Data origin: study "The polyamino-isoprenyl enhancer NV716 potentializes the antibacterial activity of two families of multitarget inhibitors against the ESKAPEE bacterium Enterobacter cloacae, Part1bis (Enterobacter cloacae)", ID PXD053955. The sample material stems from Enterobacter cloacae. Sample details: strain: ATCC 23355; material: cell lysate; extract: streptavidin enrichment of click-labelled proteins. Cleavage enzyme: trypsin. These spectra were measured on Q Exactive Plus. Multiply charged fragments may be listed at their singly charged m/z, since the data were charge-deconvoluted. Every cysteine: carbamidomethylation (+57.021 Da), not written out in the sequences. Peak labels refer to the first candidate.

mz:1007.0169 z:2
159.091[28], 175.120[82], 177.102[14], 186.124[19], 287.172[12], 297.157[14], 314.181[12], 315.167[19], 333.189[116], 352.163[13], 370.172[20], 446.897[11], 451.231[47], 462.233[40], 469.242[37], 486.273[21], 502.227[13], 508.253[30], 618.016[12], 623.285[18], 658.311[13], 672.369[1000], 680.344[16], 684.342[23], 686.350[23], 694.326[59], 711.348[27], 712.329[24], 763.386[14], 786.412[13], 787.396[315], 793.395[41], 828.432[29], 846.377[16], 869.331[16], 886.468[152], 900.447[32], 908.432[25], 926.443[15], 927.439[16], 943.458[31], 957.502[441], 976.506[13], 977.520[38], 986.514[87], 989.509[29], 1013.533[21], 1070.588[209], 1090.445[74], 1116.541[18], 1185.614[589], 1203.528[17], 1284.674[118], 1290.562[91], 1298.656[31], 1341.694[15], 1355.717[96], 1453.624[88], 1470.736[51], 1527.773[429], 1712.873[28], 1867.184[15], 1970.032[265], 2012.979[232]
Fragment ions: 175.120 is y1 +R | 333.189 is y3 +GT | 462.233 is y4 +E | 672.369 is y6 +PI | 787.396 is y7 +D | 886.468 is y8 +V | 957.502 is y9 +A | 1070.588 is y10 +I | 1185.614 is y11 +D | 1284.674 is y12 +V | 1355.717 is y13 +A | 1470.736 is y14 +D | 1527.773 is y15 +G | 315.167 is b4 | 486.273 is b5 +K(carb) | 658.311 is b7 +GD | 828.432 is b9 +AV | 943.458 is b10 +D | 297.157 is b4-H2O | 469.242 is b5-NH3 | 711.348 is b8-H2O | 712.329 is b8-NH3 | 287.172 is a4
Top candidate: VGTGK(carb)GDAVDIAVDPIEGTR - 90%
Formula: C84H141N25O32
Precursor mass error: +0.9 ppm
Share of listed intensity explained: 71%
Cleavages seen: 14 of 19
Stretches of unproven order: V1-G4, P15-I16, G18-T19